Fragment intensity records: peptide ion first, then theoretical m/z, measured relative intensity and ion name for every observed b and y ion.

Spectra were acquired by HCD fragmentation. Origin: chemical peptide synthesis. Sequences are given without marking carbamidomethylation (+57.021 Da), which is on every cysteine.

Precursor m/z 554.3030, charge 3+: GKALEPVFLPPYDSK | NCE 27
  147.11, 6 y1
  186.12, 3 b2
  234.14, 8 y2
  298.67, 4 b6²⁺
  348.21, 2 b7²⁺
  349.17, 1 y3
  353.67, 52 y6²⁺
  370.24, 1 b4
  410.22, 3 y7²⁺
  421.74, 9 b8²⁺
  478.28, 6 b9²⁺
  499.29, 8 b5
  512.24, 2 y4
  581.81, 2 y10²⁺
  596.34, 6 b6
  609.29, 17 y5
  695.41, 25 b7
  706.34, 100 y6
  738.39, 3 y13²⁺
  819.42, 7 y7
  842.48, 39 b8
  955.56, 12 b9
  966.49, 6 y8

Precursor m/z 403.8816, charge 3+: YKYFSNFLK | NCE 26
  147.11, 91 y1
  204.14, 11 y3²⁺
  260.20, 79 y2
  261.16, 10 y4²⁺
  292.17, 36 b2
  304.67, 2 y5²⁺
  345.17, 2 b5²⁺
  402.19, 3 b6²⁺
  407.27, 100 y3
  455.23, 25 b3
  521.31, 79 y4
  523.79, 62 y8²⁺
  532.27, 3 b8²⁺
  602.30, 17 b4
  608.34, 92 y5
  689.33, 11 b5
  755.41, 30 y6
  803.37, 18 b6
  918.47, 27 y7
  950.44, 4 b7

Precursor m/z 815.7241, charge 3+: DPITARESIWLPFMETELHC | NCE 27
  179.05, 35 y1
  316.11, 13 y2
  427.22, 5 b4
  429.19, 4 y3
  435.72, 6 b8²⁺
  582.25, 68 y9²⁺
  585.30, 37 b10²⁺
  638.79, 13 y10²⁺
  641.84, 21 b11²⁺
  659.28, 10 y5
  788.32, 14 y6
  870.43, 7 b8
  919.36, 18 y7
  983.52, 49 b9
  1060.50, 6 y17²⁺
  1066.43, 10 y8
  1163.49, 100 y9
  1169.59, 40 b10
  1282.68, 44 b11

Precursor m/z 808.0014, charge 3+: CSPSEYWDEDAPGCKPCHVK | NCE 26
  147.11, 1 y1
  248.07, 28 b2
  541.77, 5 y9²⁺
  561.20, 3 b5
  577.28, 8 y10²⁺
  699.32, 4 y12²⁺
  724.26, 2 b6
  756.83, 9 y13²⁺
  849.87, 17 y14²⁺
  931.40, 20 y15²⁺
  995.92, 4 y16²⁺
  1039.44, 12 y17²⁺
  1082.52, 6 y9
  1087.97, 100 y18²⁺
  1131.48, 2 y19²⁺
  1153.56, 2 y10

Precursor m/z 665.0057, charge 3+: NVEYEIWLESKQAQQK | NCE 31
  147.11, 45 y1
  214.12, 95 b2
  275.17, 22 y2
  343.16, 42 b3
  403.23, 13 y3
  409.23, 13 y7²⁺
  473.75, 6 y8²⁺
  474.27, 33 y4
  530.29, 23 y9²⁺
  602.33, 36 y5
  623.33, 81 y10²⁺
  679.88, 65 y11²⁺
  730.42, 22 y6
  744.40, 45 y12²⁺
  748.35, 4 b6
  817.45, 82 y7
  825.93, 81 y13²⁺
  890.45, 100 y14²⁺
  939.98, 5 y15²⁺
  946.50, 96 y8
  1059.58, 94 y9
  1245.66, 77 y10
  1358.74, 12 y11

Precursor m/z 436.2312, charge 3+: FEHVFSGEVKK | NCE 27
  147.11, 100 y1
  275.21, 33 y2
  324.19, 37 y6²⁺
  397.72, 43 y7²⁺
  414.18, 60 b3
  515.79, 85 y9²⁺
  560.34, 31 y5
  580.31, 48 y10²⁺
  580.79, 27 b10²⁺
  647.37, 62 y6

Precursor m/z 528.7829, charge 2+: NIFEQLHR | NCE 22
  175.12, 9 y1
  228.13, 35 b2
  312.18, 10 y2
  375.20, 8 b3
  415.22, 34 y6²⁺
  425.26, 7 y3
  471.76, 8 y7²⁺
  504.25, 4 b4
  553.32, 10 y4
  632.30, 3 b5
  682.36, 21 y5
  745.39, 4 b6
  829.43, 100 y6
  882.45, 6 b7

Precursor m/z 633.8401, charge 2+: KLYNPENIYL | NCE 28
  132.10, 11 y1
  242.19, 1 b2
  295.17, 51 y2
  308.68, 1 b5²⁺
  373.20, 5 b6²⁺
  405.25, 5 b3
  408.25, 1 y3
  430.22, 12 b7²⁺
  486.76, 8 b8²⁺
  519.29, 10 b4
  616.35, 2 b5
  745.39, 10 b6
  748.39, 4 y6
  859.43, 51 b7
  862.43, 1 y7
  972.51, 100 b8
  1135.58, 12 b9

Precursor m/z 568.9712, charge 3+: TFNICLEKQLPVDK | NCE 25
  147.11, 2 y1
  229.63, 1 y4²⁺
  249.12, 13 b2
  262.14, 2 y2
  350.21, 1 y6²⁺
  361.21, 1 y3
  363.17, 2 b3
  414.25, 1 y7²⁺
  458.26, 9 y4
  476.25, 1 b4
  478.77, 1 y8²⁺
  503.75, 1 b8²⁺
  567.78, 1 b9²⁺
  571.34, 2 y5
  615.33, 10 y10²⁺
  624.33, 1 b10²⁺
  671.87, 13 y11²⁺
  699.40, 2 y6
  728.90, 100 y12²⁺
  749.37, 1 b6
  802.43, 13 y13²⁺
  827.50, 1 y7
  878.41, 1 b7
  956.54, 1 y8
  1006.50, 1 b8
  1069.63, 1 y9
  1134.56, 1 b9
  1229.66, 1 y10
  1247.65, 1 b10
  1342.74, 1 y11

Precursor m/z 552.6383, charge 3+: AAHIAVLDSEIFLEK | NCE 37
  147.11, 23 y1
  276.16, 31 y2
  280.14, 72 b3
  325.20, 2 y5²⁺
  389.24, 38 y3
  393.22, 50 b4
  464.26, 100 b5
  536.31, 65 y4
  563.33, 96 b6
  649.39, 54 y5
  676.41, 17 b7
  778.43, 13 y6
  791.44, 14 b8
  865.47, 21 y7
  878.47, 4 b9
  980.49, 20 y8
  1007.52, 5 b10
  1120.60, 2 b11

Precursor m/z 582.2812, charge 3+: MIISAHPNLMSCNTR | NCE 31
  175.12, 11 y1
  245.13, 22 b2
  358.22, 1 b3
  546.75, 7 y9²⁺
  550.24, 2 y4
  615.28, 15 y10²⁺
  637.27, 11 y5
  650.80, 6 y11²⁺
  694.31, 20 y12²⁺
  750.40, 5 b7
  750.86, 100 y13²⁺
  768.31, 6 y6
  807.40, 22 y14²⁺
  881.40, 7 y7
  977.52, 2 b9
  995.44, 6 y8
  1092.49, 77 y9

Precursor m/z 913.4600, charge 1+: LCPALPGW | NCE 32
  205.10, 7 y1
  262.12, 13 y2
  274.12, 48 b2
  359.17, 100 y3
  371.17, 6 b3
  442.21, 62 b4
  472.26, 13 y4
  555.30, 24 b5
  640.35, 13 y6